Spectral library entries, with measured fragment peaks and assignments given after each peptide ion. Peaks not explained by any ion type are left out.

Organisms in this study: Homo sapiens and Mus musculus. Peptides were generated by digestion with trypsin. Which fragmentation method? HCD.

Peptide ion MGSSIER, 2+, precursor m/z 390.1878
161.074:8% "a2";
175.120:18% "y1";
189.069:17% "b2";
215.140:6% "internal IE-CO";
243.136:5% "internal IE";
276.102:5% "b3";
287.134:4% "y2-NH3";
304.165:4% "y2";
315.666:5% "y6-H2O++";
417.243:5% "y3";
504.278:15% "y4";
591.310:33% "y5";
630.314:15% "y6-H2O";
648.331:100% "y6"
Confidence in the match: near certain

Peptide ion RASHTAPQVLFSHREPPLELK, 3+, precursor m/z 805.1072
110.071:8% "imm H";
129.102:21% "y1-H2O";
130.086:16% "y1-NH3";
147.113:27% "y1";
260.196:33% "y2";
371.232:6% "y3-H2O";
389.238:7% "y3";
425.219:19% "b8++";
474.756:17% "b9++";
531.296:11% "b10++";
624.318:13% "b6";
696.430:20% "y6";
733.414:5% "y12++";
786.409:11% "b14-NH3++";
794.916:8% "b14++";
799.112:24% "precursor-H2O+++";
799.435:49% "precursor-NH3+++";
849.426:5% "b8";
859.445:36% "b15++";
895.502:7% "y15++";
907.971:10% "b16++";
948.497:7% "b9";
981.562:4% "y8";
1013.046:13% "b18++";
1013.550:20% "b18++ M+1";
1061.566:4% "b10";
1069.047:9% "b19-NH3++";
1077.567:100% "b19++";
1120.101:8% "y20-H2O++";
1134.109:22% "b20++";
1205.662:9% "y10";
1352.729:9% "y11";
1465.795:4% "y12"
Confidence in the match: near certain

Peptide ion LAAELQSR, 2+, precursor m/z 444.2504
112.086:1% "imm R-NH3";
115.086:4% "internal AA-CO";
143.082:5% "internal AA";
157.133:51% "a2";
158.093:3% "y1-NH3";
173.092:8% "internal AE-CO";
175.119:12% "y1";
185.128:44% "b2";
201.087:8% "internal AE";
216.100:1% "internal QS";
242.150:3% "internal LQ";
256.166:8% "b3";
262.151:7% "y2";
272.124:5% "internal AAE";
314.170:1% "internal AEL";
357.215:2% "a4";
385.205:2% "b4";
390.210:11% "y3";
486.265:2% "y4-NH3";
503.294:34% "y4";
614.323:4% "y5-H2O";
632.335:25% "y5";
685.361:3% "y6-H2O";
686.347:4% "y6-NH3";
703.373:100% "y6";
757.381:3% "y7-NH3";
774.409:52% "y7"
Confidence in the match: near certain

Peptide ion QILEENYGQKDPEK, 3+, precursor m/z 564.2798
129.102:35% "y1-H2O";
130.086:19% "y1-NH3";
136.076:41% "imm Y";
147.112:47% "y1";
199.107:11% "internal PE-CO";
214.155:55% "a2";
215.139:15% "internal LE-CO";
224.139:12% "b2-H2O";
225.123:5% "b2-NH3";
227.103:18% "internal PE";
242.150:12% "b2";
243.133:20% "internal LE";
244.094:6% "internal EN";
258.145:8% "y2-H2O";
276.155:14% "y2";
337.224:6% "b3-H2O";
338.207:7% "b3-NH3";
373.207:100% "y3";
429.206:8% "internal GQKD";
482.739:7% "y8++";
488.234:14% "y4";
539.762:16% "y9++";
558.278:31% "precursor-H2O+++";
604.281:20% "y10++";
616.331:11% "y5";
650.808:41% "b11-H2O++";
659.804:20% "y11-H2O++";
668.804:38% "y11++";
709.351:25% "b6-H2O";
725.347:34% "y12++";
744.382:7% "y6";
801.412:33% "y7";
929.430:6% "b8-H2O";
1078.504:21% "y9";
1190.529:7% "y10-NH3";
1207.550:9% "y10"
Confidence in the match: near certain